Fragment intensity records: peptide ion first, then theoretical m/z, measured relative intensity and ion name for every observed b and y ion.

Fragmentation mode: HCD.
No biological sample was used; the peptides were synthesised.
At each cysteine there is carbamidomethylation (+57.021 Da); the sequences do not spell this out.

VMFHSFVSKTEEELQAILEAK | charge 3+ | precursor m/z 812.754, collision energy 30
147.113	31	y1
218.150	79	y2
231.116	44	b2
347.193	29	y3
460.277	69	y4
515.244	34	b4
532.273	5	b9++
573.361	34	y5
582.797	14	b10++
602.276	38	b5
644.398	58	y6
647.318	24	b11++
687.362	60	y12++
711.840	8	b12++
749.344	33	b6
751.409	24	y13++
772.456	65	y7
776.361	35	b13++
794.925	31	y14++
832.903	24	b14++
844.459	8	y15++
848.412	70	b7
885.540	53	y8
896.932	28	b15++
917.993	27	y16++
932.451	75	b16++
935.444	21	b8
961.509	100	y17++
988.993	22	b17++
1014.583	40	y9
1030.039	62	y18++
1045.535	16	b18++
1063.539	22	b9
1103.573	39	y19++
1110.056	7	b19++
1143.626	43	y10
1272.668	28	y11
1373.716	37	y12
1501.811	5	y13

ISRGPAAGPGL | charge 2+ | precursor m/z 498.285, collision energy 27
132.102	4	y1
189.123	1	y2
201.123	2	b2
286.176	67	y3
343.198	33	y4
355.701	4	b8++
357.224	4	b3
404.227	8	b9++
414.235	8	y5
432.738	18	b10++
441.743	1	y10++
511.299	1	b5
582.325	21	y7
582.336	21	b6
639.346	3	y8
653.373	49	b7
710.394	100	b8
795.447	4	y9
864.469	20	b10
882.479	10	y10

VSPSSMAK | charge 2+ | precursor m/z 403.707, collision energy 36
147.113	42	y1
187.108	39	b2
218.150	54	y2
310.657	47	y6++
349.190	29	y3
436.222	44	y4
523.254	100	y5
620.307	52	y6
707.339	14	y7

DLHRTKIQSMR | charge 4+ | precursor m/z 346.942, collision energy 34
175.119	72	y1
197.099	1	y3++
229.118	4	b2
251.145	3	b6+++
261.129	3	y4++
306.159	26	y2
317.671	7	y5++
340.531	11	y8+++
366.177	3	b3
376.214	5	b6++
381.718	2	y6++
386.217	100	y9+++
393.191	79	y3
423.912	7	y10+++
432.242	6	y7++
432.756	3	b7++
510.293	11	y8++
521.250	45	y4
578.822	9	y9++
634.334	16	y5
762.429	2	y6

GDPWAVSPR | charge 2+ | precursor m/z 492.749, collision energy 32
173.056	3	b2
175.119	3	y1
270.108	6	b3
272.172	4	y2
358.198	3	y6++
359.204	18	y3
406.724	58	y7++
456.188	2	b4
458.272	32	y4
527.225	5	b5
529.309	100	y5
626.293	1	b6
715.389	52	y6
812.441	13	y7

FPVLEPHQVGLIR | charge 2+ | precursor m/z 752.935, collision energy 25
175.119	4	y1
245.128	11	b2
344.197	14	b3
411.751	2	y7++
457.281	13	b4
458.309	5	y4
460.277	9	y8++
524.799	4	y9++
557.377	5	y5
581.341	21	y10++
586.324	40	b5
630.875	12	y11++
679.401	45	y12++
685.436	5	y6
822.494	4	y7
919.547	100	y8
948.494	2	b8
1047.562	2	b9
1048.590	33	y9
1161.674	21	y10
1260.742	12	y11
1330.752	2	b12

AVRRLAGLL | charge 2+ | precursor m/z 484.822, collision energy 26
132.102	100	y1
171.113	30	b2
242.161	8	b4++
245.186	29	y2
298.703	14	b5++
302.207	14	y3
327.214	8	b3
334.222	15	b6++
362.732	21	b7++
399.769	14	y7++
419.275	76	b8++
483.315	20	b4
642.430	31	y6

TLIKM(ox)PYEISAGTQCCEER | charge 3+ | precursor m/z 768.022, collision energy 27
175.119	17	y1
215.139	59	b2
304.162	11	y2
328.223	10	b3
432.238	8	b7++
433.204	9	y3
441.166	7	y6++
491.689	8	y7++
496.760	26	b8++
520.200	8	y8++
555.719	6	y9++
593.235	23	y4
596.818	8	b10++
599.235	9	y10++
603.353	13	b5
655.777	8	y11++
711.371	6	b13++
753.265	65	y5
863.470	8	b7
881.324	40	y6
982.372	33	y7
992.512	45	b8
1039.393	100	y8
1105.596	15	b9
1110.430	41	y9
1197.462	58	y10
1310.546	7	y11

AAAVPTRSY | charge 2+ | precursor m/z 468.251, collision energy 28
143.081	9	b2
182.081	1	y1
214.119	38	b3
269.113	1	y2
312.161	12	y5++
313.187	8	b4
361.695	2	y6++
377.714	1	b8++
425.214	1	y3
526.262	1	y4
623.315	100	y5
667.389	1	b7
722.383	6	y6
754.421	1	b8
793.420	10	y7
864.457	1	y8